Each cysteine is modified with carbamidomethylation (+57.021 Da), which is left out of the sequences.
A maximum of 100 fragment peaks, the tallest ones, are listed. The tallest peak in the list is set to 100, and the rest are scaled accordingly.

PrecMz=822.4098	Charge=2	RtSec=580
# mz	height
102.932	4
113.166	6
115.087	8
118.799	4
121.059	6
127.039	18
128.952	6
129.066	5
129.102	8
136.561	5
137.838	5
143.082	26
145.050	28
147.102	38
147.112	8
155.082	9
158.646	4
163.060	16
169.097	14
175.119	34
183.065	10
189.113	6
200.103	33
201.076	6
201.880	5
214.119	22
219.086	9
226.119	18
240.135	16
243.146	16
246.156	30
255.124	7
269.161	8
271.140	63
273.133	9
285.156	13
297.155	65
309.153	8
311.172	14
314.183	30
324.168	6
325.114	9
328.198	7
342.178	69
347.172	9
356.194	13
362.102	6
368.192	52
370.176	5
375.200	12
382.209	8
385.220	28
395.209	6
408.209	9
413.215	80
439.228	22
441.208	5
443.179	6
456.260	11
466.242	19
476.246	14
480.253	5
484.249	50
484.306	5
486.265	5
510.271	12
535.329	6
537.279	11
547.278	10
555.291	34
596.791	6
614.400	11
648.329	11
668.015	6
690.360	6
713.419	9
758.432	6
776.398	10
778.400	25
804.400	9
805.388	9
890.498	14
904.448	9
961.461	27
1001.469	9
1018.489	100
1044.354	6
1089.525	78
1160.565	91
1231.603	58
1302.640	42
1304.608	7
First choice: AAAGAAAAAGGQQTATEAR
ID confidence: almost certain, 99%
Modifications: none
Elemental formula: C65H110N24O26
Theoretical neutral mass: 1642.8023 Da
Mass error: +1.7 ppm
Explained intensity: 61%
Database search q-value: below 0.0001
Organism: Chlamydomonas reinhardtii
Order not shown by the fragments: none
Explained peaks:
y(10)	1018.489
y(12)	1160.565
b(6)	413.215
y(11)	1089.525
b(5)	342.178
b(4)	271.140
y(13)	1231.603
b(7)	484.249
y(14)	1302.640
y(1)	175.119
b(8)	555.291
int. AAG	200.103
y(2)	246.156
a(5)	314.183
a(6)	385.220
y(9)	961.461
b(2)	143.082
b(3)	214.119
b(7)-18	466.242
a(4)	243.146
y(4)	476.246
int. AAAA	285.156
y(3)	375.200
b(8)-18	537.279
y(6)	648.329
y(7)	776.398
y(5)	547.278
y(8)	904.448
y(10)-17	1001.469
a(2)	115.087
b(5)-18	324.168
b(6)-18	395.209
int. AG	129.066

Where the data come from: Biological source: Chlamydomonas reinhardtii. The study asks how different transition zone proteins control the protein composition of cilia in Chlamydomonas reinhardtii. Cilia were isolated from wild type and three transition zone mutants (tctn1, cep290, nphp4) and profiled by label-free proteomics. The sample: strain: 21gr (CC-1690, mt+); genotype: wild type; material: cilia. Digestion enzyme: trypsin. MS2 spectra: HCD, acquired on Q Exactive HF.